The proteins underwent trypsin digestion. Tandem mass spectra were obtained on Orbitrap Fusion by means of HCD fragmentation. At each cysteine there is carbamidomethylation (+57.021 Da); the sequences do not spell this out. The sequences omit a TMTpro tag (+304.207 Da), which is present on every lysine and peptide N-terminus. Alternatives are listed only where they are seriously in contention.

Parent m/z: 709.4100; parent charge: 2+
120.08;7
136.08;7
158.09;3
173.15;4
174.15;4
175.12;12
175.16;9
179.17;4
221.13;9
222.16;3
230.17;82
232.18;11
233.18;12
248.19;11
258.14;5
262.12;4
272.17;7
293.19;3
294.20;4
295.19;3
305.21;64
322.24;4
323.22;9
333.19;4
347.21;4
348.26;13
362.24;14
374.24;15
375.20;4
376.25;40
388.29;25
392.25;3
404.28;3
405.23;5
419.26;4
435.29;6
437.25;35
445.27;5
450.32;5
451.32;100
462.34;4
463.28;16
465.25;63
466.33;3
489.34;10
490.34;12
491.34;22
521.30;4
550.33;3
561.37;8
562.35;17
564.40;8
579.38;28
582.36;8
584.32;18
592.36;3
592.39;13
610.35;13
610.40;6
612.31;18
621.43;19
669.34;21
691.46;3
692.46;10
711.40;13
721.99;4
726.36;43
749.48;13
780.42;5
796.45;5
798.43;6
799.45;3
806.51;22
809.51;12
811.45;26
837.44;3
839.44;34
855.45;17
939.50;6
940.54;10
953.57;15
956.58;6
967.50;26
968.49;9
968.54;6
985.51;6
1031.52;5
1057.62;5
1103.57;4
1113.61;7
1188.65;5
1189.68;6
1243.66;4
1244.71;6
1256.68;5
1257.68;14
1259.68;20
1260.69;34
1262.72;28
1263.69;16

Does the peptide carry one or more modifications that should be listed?
The answer is no.

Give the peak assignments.
120.08: immonium F | 262.12: FGG internal | 305.21: intact tag | 375.20: FGGL internal | 437.25: a_1 | 451.32: y_1 | 465.25: b_1 | 561.37: y_2-H2O | 562.35: y_2-NH3 | 579.38: y_2 | 584.32: a_2 | 612.31: b_2 | 669.34: b_3 | 692.46: y_3 | 726.36: b_4 | 749.48: y_4 | 806.51: y_5 | 811.45: a_5 | 839.44: b_5 | 939.50: a_6 | 953.57: y_6 | 967.50: b_6

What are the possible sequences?
CFGGLQK
Certainty: firm, 99%
Alternative assignments: nothing close
Probably mixed in: GTFTSGLK, 2+, precursor 709.93. Ions: 463.28: b_2 | 564.40: y_2 | 610.35: b_3 | 621.43: y_3 | 711.40: b_4 | 798.43: b_5 | 809.51: y_5 | 855.45: b_6 | 956.58: y_6 | 968.54: b_7 | 1057.62: y_7